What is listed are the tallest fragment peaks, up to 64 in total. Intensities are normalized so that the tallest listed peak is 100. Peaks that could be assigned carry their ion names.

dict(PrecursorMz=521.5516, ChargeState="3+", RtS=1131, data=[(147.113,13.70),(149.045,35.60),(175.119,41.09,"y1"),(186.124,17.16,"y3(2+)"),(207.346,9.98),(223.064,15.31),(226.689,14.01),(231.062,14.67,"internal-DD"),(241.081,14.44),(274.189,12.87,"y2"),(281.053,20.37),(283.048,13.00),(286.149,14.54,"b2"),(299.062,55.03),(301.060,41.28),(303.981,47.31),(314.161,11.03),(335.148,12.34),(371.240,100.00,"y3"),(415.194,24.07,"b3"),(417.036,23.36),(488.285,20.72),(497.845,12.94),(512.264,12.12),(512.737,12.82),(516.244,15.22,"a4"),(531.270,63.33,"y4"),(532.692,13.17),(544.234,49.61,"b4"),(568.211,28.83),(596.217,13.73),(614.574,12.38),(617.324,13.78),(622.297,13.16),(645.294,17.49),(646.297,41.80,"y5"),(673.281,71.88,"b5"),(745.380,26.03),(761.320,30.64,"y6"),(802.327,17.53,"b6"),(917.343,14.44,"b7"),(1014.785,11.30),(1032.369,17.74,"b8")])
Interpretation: REEEEEDDC(cam)PVR (almost certain, 99%)
Chemical formula: C60H95N19O28S
Matched intensity: 51%
Cleavages seen: 10 of 11
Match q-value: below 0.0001

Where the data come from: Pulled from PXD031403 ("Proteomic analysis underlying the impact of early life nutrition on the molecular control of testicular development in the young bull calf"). The analysed material came from Bos taurus. Testis tissue homogenized, digested with PreOmics iST kit; label-free DDA on Q Exactive HF-X with M-Class UPLC, C18 column, 85 min gradient. Recorded for this sample: material: testes parenchyma. The digest was prepared with trypsin. How were the ions fragmented? By HCD.